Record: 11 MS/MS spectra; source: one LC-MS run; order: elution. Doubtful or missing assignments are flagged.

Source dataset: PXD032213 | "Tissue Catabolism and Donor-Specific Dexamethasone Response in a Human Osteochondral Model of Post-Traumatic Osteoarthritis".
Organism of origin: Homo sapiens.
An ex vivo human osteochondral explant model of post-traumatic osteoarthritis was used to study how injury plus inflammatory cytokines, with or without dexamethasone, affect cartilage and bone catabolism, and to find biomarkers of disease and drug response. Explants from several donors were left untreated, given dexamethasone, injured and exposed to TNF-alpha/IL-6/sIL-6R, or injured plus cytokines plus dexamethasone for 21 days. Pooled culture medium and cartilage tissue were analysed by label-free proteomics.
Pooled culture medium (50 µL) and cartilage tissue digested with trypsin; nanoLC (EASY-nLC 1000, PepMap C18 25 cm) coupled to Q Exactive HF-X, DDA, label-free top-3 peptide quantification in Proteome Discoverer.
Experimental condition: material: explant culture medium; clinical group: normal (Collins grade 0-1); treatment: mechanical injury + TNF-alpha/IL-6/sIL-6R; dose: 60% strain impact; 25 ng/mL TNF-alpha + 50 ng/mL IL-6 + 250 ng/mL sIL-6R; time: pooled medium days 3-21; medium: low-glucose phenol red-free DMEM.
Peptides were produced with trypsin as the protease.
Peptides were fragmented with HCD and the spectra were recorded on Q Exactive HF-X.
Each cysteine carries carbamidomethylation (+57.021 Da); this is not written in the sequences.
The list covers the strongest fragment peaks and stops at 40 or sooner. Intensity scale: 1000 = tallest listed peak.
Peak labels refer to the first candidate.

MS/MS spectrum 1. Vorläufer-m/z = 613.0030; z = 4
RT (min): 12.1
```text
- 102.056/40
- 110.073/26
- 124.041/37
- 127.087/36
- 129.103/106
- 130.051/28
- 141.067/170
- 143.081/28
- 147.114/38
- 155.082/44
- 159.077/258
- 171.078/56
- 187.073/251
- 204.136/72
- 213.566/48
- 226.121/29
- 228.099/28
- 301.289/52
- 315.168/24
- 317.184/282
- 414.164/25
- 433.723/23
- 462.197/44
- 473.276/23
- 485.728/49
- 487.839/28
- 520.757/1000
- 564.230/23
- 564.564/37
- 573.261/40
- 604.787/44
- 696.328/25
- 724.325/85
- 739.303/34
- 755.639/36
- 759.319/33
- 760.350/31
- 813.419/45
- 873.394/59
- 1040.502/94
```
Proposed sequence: no reliable match

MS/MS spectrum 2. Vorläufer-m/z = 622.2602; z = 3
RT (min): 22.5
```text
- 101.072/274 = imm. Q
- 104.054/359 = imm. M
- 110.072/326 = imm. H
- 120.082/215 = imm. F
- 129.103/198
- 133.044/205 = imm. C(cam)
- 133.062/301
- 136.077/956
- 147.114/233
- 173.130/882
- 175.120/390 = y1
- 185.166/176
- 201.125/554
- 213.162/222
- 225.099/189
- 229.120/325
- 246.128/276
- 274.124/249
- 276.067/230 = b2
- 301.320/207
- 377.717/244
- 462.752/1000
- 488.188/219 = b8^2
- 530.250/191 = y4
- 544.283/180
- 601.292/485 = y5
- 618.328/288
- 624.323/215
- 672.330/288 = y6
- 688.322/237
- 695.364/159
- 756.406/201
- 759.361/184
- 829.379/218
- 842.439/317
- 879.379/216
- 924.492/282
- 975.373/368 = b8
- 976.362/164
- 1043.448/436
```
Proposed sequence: DCASHFEQM[+15.9949]AAASMHR (confidence 85%)

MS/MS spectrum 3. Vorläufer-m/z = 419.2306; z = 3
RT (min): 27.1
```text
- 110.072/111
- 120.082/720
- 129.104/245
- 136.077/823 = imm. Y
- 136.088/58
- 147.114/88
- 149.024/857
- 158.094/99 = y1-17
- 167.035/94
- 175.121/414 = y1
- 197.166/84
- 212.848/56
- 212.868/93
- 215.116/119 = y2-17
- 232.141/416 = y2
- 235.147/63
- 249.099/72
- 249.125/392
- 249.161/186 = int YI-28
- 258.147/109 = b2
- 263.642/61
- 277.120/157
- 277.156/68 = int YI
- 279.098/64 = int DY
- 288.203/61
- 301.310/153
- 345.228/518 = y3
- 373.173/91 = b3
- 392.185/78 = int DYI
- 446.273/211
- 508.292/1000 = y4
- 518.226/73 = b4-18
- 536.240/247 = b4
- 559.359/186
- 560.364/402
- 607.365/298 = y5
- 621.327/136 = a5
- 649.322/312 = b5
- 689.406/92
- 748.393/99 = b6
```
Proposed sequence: KEDYIVYLGR (confidence 99%)

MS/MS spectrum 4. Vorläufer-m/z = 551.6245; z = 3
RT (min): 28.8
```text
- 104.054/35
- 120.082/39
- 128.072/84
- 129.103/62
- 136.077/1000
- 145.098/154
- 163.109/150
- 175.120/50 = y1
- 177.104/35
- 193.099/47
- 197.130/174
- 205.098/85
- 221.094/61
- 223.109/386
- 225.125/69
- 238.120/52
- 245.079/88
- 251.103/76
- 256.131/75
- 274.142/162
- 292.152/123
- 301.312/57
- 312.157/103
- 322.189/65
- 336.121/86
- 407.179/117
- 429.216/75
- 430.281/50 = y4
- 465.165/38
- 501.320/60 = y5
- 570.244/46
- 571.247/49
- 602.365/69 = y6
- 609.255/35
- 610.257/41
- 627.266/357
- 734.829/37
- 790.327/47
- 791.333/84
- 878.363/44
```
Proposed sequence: LDSHPCLEVTAAALR (confidence 60%)

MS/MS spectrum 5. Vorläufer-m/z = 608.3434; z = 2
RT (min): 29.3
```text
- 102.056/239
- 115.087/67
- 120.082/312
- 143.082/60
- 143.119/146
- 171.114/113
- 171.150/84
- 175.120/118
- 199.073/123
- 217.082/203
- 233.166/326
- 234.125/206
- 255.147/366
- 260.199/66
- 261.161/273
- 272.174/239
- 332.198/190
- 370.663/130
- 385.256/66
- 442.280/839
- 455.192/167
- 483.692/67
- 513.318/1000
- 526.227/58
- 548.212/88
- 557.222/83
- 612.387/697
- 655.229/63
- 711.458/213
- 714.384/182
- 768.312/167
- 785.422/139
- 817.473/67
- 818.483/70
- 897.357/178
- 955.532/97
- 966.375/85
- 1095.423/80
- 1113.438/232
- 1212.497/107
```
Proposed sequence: unassigned
Part of the spectrum fits: GQDHCGIESEVVAGIPR [z=3] - y1 = 175.120, y2 = 272.174, y3 = 385.256, y4 = 442.280, y5 = 513.318, y6 = 612.387, b6 = 655.229, b7 = 768.312, b8 = 897.357, b11 = 1212.497

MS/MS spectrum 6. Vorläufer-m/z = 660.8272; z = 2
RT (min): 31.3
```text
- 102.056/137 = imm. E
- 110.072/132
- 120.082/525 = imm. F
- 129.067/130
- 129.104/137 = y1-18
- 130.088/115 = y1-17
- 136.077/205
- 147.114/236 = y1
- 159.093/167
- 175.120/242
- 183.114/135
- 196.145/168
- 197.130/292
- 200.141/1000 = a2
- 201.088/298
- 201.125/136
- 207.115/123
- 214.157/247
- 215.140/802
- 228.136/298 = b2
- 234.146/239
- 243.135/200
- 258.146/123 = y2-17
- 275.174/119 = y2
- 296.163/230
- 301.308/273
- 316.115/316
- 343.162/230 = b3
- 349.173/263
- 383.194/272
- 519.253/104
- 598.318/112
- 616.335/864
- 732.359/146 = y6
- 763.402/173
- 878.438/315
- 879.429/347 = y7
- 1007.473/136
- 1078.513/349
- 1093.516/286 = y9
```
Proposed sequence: NIDVFNVEDQK (confidence 85%)

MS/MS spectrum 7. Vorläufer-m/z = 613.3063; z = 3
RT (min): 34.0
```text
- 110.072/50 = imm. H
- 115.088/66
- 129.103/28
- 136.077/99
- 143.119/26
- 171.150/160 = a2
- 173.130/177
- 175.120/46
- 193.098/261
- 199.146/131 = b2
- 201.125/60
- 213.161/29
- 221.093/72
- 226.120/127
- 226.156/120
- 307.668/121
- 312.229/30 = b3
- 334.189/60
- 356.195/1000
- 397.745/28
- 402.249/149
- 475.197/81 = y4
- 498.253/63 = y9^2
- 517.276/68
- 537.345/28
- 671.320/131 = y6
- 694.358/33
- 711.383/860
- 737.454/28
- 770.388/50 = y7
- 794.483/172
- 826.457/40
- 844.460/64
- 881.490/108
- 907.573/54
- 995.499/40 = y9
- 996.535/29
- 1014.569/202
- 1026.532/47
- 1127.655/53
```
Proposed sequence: VVIACEGNPQVPVHFDG (confidence 90%)
Apparently also in the isolation window: GYPKPLTSLGLPPDVQR [z=3] - y1 = 175.120, b2 = 221.093, y3 = 402.249, y4 = 517.276, y6 = 711.383, b8 = 844.460, y8 = 881.490, b10 = 1014.569, b11 = 1127.655

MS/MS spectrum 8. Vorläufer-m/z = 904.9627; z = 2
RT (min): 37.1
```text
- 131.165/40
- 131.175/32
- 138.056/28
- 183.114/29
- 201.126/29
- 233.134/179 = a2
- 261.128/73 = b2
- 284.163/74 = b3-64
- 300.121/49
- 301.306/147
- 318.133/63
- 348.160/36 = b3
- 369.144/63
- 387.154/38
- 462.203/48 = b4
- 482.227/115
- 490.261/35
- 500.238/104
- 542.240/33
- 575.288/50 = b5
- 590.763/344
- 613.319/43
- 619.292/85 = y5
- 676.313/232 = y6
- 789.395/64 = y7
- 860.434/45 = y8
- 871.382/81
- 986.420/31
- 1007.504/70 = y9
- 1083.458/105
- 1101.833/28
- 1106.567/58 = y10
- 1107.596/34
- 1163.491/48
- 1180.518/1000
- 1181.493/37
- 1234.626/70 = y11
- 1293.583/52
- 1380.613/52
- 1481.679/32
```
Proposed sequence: M[+15.9949]ISNLQVFAIGPQCSK (confidence 99%)
Apparently also in the isolation window: ISETSLPPDMYECLR [z=2] - b2 = 201.126, y6 = 871.382, y8 = 1083.458, y9 = 1180.518, y12 = 1481.679

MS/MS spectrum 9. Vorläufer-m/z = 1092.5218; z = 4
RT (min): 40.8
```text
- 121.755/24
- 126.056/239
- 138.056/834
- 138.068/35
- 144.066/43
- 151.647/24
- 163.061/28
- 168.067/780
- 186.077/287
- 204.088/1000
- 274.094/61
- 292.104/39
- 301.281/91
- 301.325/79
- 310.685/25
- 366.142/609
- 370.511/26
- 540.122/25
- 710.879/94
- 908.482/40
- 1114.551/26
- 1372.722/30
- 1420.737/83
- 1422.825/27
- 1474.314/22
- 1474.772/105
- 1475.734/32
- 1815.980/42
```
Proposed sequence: unassigned

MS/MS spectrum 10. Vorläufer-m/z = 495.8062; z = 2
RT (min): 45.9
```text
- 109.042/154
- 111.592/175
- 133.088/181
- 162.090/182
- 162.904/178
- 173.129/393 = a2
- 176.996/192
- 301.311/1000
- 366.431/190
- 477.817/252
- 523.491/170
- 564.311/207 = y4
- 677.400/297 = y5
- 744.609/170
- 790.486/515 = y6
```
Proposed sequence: VTILELFR (confidence 90%)

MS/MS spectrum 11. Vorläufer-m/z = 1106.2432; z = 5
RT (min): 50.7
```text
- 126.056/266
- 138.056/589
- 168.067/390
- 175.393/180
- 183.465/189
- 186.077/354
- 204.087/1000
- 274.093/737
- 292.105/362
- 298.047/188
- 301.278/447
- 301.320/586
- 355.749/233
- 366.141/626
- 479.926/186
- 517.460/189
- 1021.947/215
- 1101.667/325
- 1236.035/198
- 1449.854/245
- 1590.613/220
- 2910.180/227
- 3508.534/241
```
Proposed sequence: no confident match